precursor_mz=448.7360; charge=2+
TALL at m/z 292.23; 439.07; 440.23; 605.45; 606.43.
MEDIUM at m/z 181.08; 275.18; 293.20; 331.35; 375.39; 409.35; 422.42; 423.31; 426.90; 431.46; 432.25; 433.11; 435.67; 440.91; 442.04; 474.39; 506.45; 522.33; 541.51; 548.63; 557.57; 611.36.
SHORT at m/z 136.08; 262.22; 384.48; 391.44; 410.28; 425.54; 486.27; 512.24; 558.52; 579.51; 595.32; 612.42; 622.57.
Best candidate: YQMVISR, probability 0.95
Monoisotopic mass: 895.4586 Da; Explained intensity: 56%; Bond coverage: 4 of 6; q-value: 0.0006; Species: Mus musculus
Identified fragments:
  262.22 y2+
  375.39 y3+
  474.39 y4+
  605.45 y5+
  292.23 b2+
  423.31 b3+
  522.33 b4+
  275.18 b2-NH3+
  440.23 precursor-H2O++
  606.43 y5+ iso1

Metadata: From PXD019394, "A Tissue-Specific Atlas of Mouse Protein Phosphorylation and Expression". Organism of origin: Mus musculus. Part of a tissue atlas of mouse protein expression and phosphorylation across nine tissues. These runs hold brain protein expression profiled by GeLC-MS, with 12 gel slices, and testis phosphoproteome profiled by SCX fractionation and IMAC enrichment, with 12 fractions each injected twice. The digesting enzyme was trypsin. Instrument used: LTQ Orbitrap. Fragmentation used: CID. Expect fragment mass errors of up to 0.5 m/z.